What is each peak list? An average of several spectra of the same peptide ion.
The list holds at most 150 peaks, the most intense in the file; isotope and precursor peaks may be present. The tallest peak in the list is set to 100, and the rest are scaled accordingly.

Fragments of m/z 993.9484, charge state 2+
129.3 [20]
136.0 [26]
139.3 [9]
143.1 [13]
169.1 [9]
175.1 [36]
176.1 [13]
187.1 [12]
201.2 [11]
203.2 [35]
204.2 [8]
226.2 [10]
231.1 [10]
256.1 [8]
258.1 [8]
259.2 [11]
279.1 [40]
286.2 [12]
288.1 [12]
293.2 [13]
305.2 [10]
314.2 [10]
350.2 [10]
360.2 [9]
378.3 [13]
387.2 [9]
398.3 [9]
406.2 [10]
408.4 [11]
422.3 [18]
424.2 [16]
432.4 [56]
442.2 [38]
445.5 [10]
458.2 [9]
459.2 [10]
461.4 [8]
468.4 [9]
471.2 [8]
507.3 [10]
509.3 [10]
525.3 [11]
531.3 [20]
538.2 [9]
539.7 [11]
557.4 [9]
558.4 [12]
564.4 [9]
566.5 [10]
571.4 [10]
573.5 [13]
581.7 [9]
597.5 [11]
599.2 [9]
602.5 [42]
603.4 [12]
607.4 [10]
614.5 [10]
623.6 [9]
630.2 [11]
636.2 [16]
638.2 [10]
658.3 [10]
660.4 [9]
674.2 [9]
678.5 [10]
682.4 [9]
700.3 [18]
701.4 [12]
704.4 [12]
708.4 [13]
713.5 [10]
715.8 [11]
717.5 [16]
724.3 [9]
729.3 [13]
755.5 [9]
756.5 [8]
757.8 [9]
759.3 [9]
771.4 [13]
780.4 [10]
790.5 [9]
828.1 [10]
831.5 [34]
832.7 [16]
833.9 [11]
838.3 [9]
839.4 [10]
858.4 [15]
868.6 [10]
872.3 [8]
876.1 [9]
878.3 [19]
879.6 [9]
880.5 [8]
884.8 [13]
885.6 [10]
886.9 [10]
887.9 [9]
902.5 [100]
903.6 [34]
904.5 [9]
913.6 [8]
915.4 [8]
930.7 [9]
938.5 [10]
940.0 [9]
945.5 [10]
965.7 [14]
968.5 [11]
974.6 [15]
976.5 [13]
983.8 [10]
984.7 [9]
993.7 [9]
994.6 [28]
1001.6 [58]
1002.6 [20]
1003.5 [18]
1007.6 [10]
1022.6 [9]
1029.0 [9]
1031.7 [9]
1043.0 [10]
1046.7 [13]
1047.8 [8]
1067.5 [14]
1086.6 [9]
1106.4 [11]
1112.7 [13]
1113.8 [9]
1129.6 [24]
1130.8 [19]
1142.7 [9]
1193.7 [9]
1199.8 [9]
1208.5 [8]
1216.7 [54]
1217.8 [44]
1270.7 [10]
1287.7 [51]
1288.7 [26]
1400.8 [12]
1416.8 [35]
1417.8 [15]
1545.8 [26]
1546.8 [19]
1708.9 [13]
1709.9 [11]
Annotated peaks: 175.1 = y1; 279.1 = b2; 288.1 = y2; 424.2 = b3-H2O; 432.4 = y4; 442.2 = b3; 531.3 = y5; 571.4 = b4; 602.5 = y6; 603.4 = y6 isotope; 682.4 = b5-H2O; 700.3 = b5; 717.5 = y7; 771.4 = b6; 831.5 = y8; 832.7 = y8 isotope; 858.4 = b7; 902.5 = y9; 903.6 = y9 isotope; 968.5 = b8-H2O; 1001.6 = y10; 1002.6 = y10 isotope; 1067.5 = b9-H2O; 1129.6 = y11; 1130.8 = y11 isotope; 1216.7 = y12; 1217.8 = y12 isotope; 1287.7 = y13; 1288.7 = y13 isotope; 1416.8 = y14; 1417.8 = y14 isotope; 1545.8 = y15; 1546.8 = y15 isotope; 1708.9 = y16; 1709.9 = y16 isotope
Call: M[+15.9949]MYEEASQVANDAVGSIR
Match probability: 0.50
Other candidates: MM[+15.9949]YEEASQVANDAVGSIR - 0.45
The fragments leave the site open.

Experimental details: organism=Zea mays. Fragmentation was done with HCD. Low-resolution MS/MS; allow 0.5 m/z on fragment masses.